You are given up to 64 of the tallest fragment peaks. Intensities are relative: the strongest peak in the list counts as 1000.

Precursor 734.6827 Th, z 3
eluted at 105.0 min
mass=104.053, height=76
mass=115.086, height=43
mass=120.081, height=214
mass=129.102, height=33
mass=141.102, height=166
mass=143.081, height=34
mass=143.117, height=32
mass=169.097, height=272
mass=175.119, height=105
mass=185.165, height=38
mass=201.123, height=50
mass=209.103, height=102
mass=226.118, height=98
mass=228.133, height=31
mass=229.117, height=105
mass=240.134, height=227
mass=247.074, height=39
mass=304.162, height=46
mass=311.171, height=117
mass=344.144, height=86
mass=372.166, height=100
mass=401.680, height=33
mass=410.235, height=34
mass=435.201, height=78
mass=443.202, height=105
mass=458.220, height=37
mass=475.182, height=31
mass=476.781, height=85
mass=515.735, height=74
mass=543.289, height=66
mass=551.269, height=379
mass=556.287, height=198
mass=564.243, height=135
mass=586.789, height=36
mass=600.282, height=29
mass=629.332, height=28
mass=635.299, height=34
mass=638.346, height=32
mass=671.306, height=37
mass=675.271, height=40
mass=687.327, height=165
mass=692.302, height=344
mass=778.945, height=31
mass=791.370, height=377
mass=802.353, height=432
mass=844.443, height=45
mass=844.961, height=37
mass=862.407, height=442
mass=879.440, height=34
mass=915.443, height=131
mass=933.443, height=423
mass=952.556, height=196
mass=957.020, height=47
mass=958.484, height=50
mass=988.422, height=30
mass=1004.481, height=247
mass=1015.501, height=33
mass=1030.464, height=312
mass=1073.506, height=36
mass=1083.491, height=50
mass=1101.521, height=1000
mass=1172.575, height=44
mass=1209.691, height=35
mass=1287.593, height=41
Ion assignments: 175.119 y1+ | 304.162 y2+ | 435.201 y3+ | 564.243 y4+ | 692.302 y5+ | 791.370 y6+ | 862.407 y7+ | 933.443 y8+ | 1004.481 y9+ | 551.269 y10++ | 1172.575 y11+ | 586.789 y11++ | 1287.593 y12+ | 209.103 b2+ | 372.166 b3+ | 443.202 b4+ | 556.287 b5+ | 687.327 b6+ | 802.353 b7+ | 401.680 b7++ | 915.443 b8+ | 458.220 b8++ | 1030.464 b9+ | 515.735 b9++ | 635.299 b12++ | 675.271 y5-NH3+ | 1083.491 b10-H2O+ | 1101.521 p++ | 115.086 AA-CO internal | 141.102 AP-CO internal | 143.081 AA internal | 169.097 AP internal | 201.123 DI-CO internal | 228.133 VQ internal | 229.117 DI internal | 240.134 APA internal | 247.074 MD internal | 311.171 APAA internal | 344.144 DID internal | 475.182 MDID internal | 104.053 M immonium
Likeliest peptide: AHYALMDIDAPAAAVQEMER (0.99)
Modified residues: none; Chemical formula: C94H148N26O31S2; Share of listed intensity explained: 84%; Backbone bonds with an ion: 18 of 19; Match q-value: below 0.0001

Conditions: Proteins were subjected to digestion with trypsin. How were the spectra acquired? On Orbitrap Exploris 480, using HCD.